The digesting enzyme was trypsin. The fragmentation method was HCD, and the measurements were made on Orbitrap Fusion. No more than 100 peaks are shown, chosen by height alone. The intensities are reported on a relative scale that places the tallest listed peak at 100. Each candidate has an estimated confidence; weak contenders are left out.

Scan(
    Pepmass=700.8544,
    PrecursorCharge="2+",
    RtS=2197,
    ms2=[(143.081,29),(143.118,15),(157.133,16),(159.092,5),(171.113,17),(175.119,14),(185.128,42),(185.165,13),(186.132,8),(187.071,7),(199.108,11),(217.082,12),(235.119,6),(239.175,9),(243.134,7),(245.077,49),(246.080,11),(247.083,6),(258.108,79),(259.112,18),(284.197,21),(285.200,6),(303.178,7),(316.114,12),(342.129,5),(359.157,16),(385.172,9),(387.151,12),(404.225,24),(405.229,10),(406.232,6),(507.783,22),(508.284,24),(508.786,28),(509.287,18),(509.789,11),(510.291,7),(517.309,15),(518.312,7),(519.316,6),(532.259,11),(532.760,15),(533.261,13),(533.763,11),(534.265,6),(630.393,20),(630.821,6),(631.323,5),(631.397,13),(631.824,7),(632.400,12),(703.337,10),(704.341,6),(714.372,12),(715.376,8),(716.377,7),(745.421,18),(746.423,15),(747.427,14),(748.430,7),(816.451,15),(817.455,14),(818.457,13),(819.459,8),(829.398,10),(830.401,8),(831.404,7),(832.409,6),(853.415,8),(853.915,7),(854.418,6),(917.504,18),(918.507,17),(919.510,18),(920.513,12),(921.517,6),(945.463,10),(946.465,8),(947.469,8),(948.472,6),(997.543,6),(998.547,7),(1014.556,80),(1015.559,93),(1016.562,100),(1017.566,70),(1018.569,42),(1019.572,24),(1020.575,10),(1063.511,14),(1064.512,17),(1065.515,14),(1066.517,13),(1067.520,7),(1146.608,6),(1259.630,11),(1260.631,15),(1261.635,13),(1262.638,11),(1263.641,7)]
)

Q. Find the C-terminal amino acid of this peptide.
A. Arginine [R].

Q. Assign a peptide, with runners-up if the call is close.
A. AADEPTADLLTQR
ID confidence: 99%

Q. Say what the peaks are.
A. 143.081 is b2+, 175.119 is y1+, 258.108 is b3+, 259.112 is b3+ isotope, 303.178 is y2+, 316.114 is internal-ADE, 342.129 is internal-DEP, 359.157 is a4+, 385.172 is internal-PTAD, 387.151 is b4+, 404.225 is y3+, 405.229 is y3+ isotope, 406.232 is y3+ 2nd isotope, 507.783 is y9++, 508.284 is y9++ isotope, 508.786 is y9++ 2nd isotope, 509.287 is y9++ 3rd isotope, 517.309 is y4+, 518.312 is y4+ isotope, 630.393 is y5+, 631.397 is y5+ isotope, 745.421 is y6+, 746.423 is y6+ isotope, 747.427 is y6+ 2nd isotope, 748.430 is y6+ 3rd isotope, 816.451 is y7+, 817.455 is y7+ isotope, 818.457 is y7+ 2nd isotope, 819.459 is y7+ 3rd isotope, 917.504 is y8+, 918.507 is y8+ isotope, 919.510 is y8+ 2nd isotope, 920.513 is y8+ 3rd isotope, 1014.556 is y9+, 1015.559 is y9+ isotope, 1016.562 is y9+ 2nd isotope, 1017.566 is y9+ 3rd isotope

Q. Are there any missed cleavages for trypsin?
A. None were missed.

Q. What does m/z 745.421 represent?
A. The signal at m/z 745.421 is annotated y6+: the last 6 residues (DLLTQR), charge 1+.

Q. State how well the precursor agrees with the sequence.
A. Error -0.1 ppm vs. calculated m/z 700.8544.

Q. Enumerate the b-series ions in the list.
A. b2, b3 and b4.